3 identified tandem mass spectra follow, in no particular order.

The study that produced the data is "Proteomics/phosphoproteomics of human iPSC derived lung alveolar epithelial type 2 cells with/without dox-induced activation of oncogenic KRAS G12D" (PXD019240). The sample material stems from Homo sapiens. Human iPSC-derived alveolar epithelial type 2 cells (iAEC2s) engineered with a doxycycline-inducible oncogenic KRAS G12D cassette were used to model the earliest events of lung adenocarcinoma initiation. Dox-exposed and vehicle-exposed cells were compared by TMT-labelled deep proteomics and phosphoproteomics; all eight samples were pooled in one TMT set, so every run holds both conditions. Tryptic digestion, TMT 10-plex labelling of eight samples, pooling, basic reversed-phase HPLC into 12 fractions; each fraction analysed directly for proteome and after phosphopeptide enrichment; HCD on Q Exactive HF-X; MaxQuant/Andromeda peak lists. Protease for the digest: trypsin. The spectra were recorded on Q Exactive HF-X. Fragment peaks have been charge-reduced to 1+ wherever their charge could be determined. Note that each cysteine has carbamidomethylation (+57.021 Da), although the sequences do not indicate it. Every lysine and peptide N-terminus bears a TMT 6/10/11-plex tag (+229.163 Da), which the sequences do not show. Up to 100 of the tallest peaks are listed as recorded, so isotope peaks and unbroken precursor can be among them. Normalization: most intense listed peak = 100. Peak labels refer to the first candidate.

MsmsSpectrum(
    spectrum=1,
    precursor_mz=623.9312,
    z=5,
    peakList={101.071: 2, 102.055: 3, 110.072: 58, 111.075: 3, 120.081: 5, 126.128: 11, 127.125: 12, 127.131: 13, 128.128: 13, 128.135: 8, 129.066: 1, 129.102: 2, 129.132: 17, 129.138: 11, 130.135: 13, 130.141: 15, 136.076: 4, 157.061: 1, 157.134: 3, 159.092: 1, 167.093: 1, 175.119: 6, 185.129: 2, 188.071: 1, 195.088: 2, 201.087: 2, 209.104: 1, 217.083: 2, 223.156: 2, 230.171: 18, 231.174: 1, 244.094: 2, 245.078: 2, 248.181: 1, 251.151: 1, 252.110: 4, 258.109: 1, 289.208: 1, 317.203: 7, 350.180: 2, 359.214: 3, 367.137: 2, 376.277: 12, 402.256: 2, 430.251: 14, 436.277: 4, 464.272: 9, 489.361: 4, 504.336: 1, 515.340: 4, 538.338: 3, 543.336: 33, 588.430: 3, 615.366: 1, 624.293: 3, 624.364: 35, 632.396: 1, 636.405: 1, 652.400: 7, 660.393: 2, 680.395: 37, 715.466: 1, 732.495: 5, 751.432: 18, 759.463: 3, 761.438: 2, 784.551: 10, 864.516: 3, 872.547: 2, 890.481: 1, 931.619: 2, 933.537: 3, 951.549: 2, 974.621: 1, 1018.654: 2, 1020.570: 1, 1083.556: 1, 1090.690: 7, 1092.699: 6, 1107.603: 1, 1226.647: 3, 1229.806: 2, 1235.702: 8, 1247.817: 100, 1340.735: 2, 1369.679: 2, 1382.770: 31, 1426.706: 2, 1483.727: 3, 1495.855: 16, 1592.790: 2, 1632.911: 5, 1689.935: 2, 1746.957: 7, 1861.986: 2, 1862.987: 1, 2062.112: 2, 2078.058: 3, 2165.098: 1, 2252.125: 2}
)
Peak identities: 175.12 = y1 +R; 732.50 = y4 +SLK; 974.62 = y6 +LE; 538.34 = y7^2+ +T; 1235.70 = y8 +C; 1382.77 = y9 +F; 1495.86 = y10 +I; 1632.91 = y11 +H; 1689.94 = y12 +G; 1746.96 = y13 +G; 1861.99 = y14 +D; 2078.06 = y16 +SE; 2165.10 = y17 +S; 2252.13 = y18 +S; 359.21 = b1 +E; 430.25 = b2 +A; 543.34 = b3 +I; 680.40 = b4 +H; 751.43 = b5 +A; 864.52 = b6 +L; 951.55 = b7 +S; 1369.68 = b11; 1426.71 = b12 +G; 1483.73 = b13 +G; 715.47 = y4-NH3; 933.54 = b7-H2O; 1020.57 = b8-H2O; 1107.60 = b9-H2O; 402.26 = a2; 515.34 = a3; 652.40 = a4; 157.13 = int(AI-CO); 167.09 = int(GH-CO); 185.13 = int(AI); 195.09 = int(GH); 209.10 = int(HA); 217.08 = int(SE); 223.16 = int(IH-CO); 245.08 = int(ED); 251.15 = int(IH); 252.11 = int(GGH); 367.14 = int(DGGH); 102.06 = Imm-E; 110.07 = Imm-H; 120.08 = Imm-F; 230.17 = cleaved tag; 126.13 = reporter; 127.13 = reporter; 127.13 = reporter; 128.13 = reporter; 128.14 = reporter; 129.13 = reporter; 129.14 = reporter; 130.14 = reporter; 130.14 = reporter; 111.08 = Imm-H 13C; 231.17 = cleaved tag 13C; 1862.99 = y14 13C
Best candidate: EAIHALSSSEDGGHIFCTLESLKR
Posterior probability: 99%
Mods: only the fixed ones | Chemical formula: C129[13C]8H221N35[15N]2O43S | Intensity explained: 64%

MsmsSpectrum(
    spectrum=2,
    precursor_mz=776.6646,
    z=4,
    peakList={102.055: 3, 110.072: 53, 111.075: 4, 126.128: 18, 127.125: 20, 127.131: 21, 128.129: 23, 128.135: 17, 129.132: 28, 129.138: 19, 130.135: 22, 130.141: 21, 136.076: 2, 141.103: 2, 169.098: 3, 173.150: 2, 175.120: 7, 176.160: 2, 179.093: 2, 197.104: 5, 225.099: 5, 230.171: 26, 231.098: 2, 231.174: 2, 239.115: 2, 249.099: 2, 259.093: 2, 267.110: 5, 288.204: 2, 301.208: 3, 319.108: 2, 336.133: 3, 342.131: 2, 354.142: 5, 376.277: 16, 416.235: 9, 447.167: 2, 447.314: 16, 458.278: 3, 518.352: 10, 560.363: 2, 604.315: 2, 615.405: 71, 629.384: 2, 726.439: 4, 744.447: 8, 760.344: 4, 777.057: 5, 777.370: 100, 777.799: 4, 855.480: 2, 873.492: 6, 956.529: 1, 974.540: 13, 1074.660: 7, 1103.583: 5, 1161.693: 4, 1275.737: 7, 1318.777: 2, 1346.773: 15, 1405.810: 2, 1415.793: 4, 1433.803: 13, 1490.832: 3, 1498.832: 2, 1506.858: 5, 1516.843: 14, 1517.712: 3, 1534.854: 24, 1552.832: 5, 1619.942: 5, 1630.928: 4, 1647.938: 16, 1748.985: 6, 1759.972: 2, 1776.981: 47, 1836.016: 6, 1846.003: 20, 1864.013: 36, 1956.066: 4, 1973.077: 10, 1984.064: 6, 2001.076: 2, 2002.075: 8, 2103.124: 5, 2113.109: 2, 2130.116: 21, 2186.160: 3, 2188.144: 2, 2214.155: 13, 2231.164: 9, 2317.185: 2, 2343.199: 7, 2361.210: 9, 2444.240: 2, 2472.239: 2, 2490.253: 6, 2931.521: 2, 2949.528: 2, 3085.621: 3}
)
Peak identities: 376.28 = y1 +K; 447.31 = y2 +A; 518.35 = y3 +A; 615.41 = y4 +P; 744.45 = y5 +E; 873.49 = y6 +E; 974.54 = y7 +T; 1103.58 = y8 +E; 301.21 = b1 +A; 416.24 = b2 +D; 604.32 = b4 +TS; 1074.66 = b6 +LK; 1161.69 = b7 +S; 1275.74 = b8 +N; 1346.77 = b9 +A; 1433.80 = b10 +S; 1534.85 = b11 +T; 1647.94 = b12 +L; 1776.98 = b13 +E; 1864.01 = b14 +S; 2001.08 = b15 +H; 2130.12 = b16 +E; 2231.16 = b17 +T; 726.44 = y5-H2O; 855.48 = y6-H2O; 956.53 = y7-H2O; 1415.79 = b10-H2O; 1516.84 = b11-H2O; 1846.00 = b14-H2O; 2214.16 = b17-NH3; 2343.20 = b18-NH3; 2472.24 = b19-NH3; 1318.78 = a9; 1405.81 = a10; 1506.86 = a11; 1619.94 = a12; 1748.99 = a13; 1836.02 = a14; 1973.08 = a15; 141.10 = int(PA-CO); 169.10 = int(PA); 197.10 = int(SH-CO); 225.10 = int(SH); 231.10 = int(ET); 239.12 = int(HE-CO); 249.10 = int(HE-H2O); 259.09 = int(EE); 267.11 = int(HE); 336.13 = int(ESH-H2O); 354.14 = int(ESH); 102.06 = Imm-E; 110.07 = Imm-H; 230.17 = cleaved tag; 126.13 = reporter; 127.13 = reporter; 127.13 = reporter; 128.13 = reporter; 128.14 = reporter; 129.13 = reporter; 129.14 = reporter; 130.14 = reporter; 130.14 = reporter; 111.08 = Imm-H 13C; 231.17 = cleaved tag 13C
Best candidate: ADTSLKSNASTLESHETEEPAAK
Posterior probability: 99%
Mods: only the fixed ones | Chemical formula: C123[13C]12H222N31[15N]3O48 | Intensity explained: 78%

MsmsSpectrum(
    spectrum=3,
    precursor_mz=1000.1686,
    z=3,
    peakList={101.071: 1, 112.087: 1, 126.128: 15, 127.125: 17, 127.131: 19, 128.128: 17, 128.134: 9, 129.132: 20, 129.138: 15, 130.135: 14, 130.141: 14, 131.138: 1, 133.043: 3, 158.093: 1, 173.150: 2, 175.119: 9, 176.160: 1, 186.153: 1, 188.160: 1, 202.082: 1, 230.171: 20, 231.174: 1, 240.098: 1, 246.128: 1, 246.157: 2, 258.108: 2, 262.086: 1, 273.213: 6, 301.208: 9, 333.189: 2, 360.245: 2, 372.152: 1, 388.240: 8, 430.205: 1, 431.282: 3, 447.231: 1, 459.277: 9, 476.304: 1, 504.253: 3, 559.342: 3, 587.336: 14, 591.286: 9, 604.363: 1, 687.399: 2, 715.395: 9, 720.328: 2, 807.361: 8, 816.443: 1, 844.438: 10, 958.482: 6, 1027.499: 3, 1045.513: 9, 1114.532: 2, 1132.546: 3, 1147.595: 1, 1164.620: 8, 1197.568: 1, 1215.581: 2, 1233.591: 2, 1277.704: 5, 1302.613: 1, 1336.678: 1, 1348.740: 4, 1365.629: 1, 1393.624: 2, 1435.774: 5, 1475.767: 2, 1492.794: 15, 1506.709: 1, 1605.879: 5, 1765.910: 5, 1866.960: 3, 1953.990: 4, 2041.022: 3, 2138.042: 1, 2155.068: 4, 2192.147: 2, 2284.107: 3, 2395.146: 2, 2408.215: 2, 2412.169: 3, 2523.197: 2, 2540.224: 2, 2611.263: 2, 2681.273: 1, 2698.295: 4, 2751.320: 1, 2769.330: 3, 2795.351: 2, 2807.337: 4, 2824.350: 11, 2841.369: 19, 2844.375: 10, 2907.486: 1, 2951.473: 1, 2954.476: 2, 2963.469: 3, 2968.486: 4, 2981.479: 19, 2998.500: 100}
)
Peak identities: 175.12 = y1 +R; 246.16 = y2 +A; 333.19 = y3 +S; 447.23 = y4 +N; 504.25 = y5 +G; 591.29 = y6 +S; 720.33 = y7 +E; 807.36 = y8 +S; 1164.62 = y9 +K; 1277.70 = y10 +I; 1348.74 = y11 +A; 1435.77 = y12 +S; 1492.79 = y13 +G; 1605.88 = y14 +I; 1765.91 = y15 +C; 1866.96 = y16 +T; 1953.99 = y17 +S; 2041.02 = y18 +S; 2155.07 = y19 +N; 2284.11 = y20 +E; 2412.17 = y21 +Q; 2540.22 = y22 +Q; 2611.26 = y23 +A; 2698.30 = y24 +S; 301.21 = b1 +A; 388.24 = b2 +S; 459.28 = b3 +A; 587.34 = b4 +Q; 715.40 = b5 +Q; 844.44 = b6 +E; 958.48 = b7 +N; 1045.51 = b8 +S; 1132.55 = b9 +S; 1233.59 = b10 +T; 1393.62 = b11 +C; 1506.71 = b12 +I; 2192.15 = b17; 2408.22 = b19 +SE; 158.09 = y1-NH3; 430.21 = y4-NH3; 1147.60 = y9-NH3; 1475.77 = y13-NH3; 2138.04 = y19-NH3; 2395.15 = y21-NH3; 2523.20 = y22-NH3; 2681.27 = y24-NH3; 1027.50 = b8-H2O; 1114.53 = b9-H2O; 1215.58 = b10-H2O; 2807.34 = b24-NH3; 273.21 = a1; 360.25 = a2; 431.28 = a3; 559.34 = a4; 687.40 = a5; 816.44 = a6; 1365.63 = a11; 2998.50 = precursor; 202.08 = int(NS); 240.10 = int(QE-H2O); 258.11 = int(QE); 262.09 = int(TC); 372.15 = int(QEN); 101.07 = Imm-Q; 112.09 = Imm-R-NH3; 133.04 = Imm-C(cam); 230.17 = cleaved tag; 126.13 = reporter; 127.13 = reporter; 127.13 = reporter; 128.13 = reporter; 128.13 = reporter; 129.13 = reporter; 129.14 = reporter; 130.14 = reporter; 130.14 = reporter; 131.14 = reporter; 231.17 = cleaved tag 13C
Best candidate: ASAQQENSSTCIGSAIKSESGNSAR
Posterior probability: 99%
Mods: only the fixed ones | Chemical formula: C114[13C]8H206N36[15N]2O47S | Intensity explained: 85%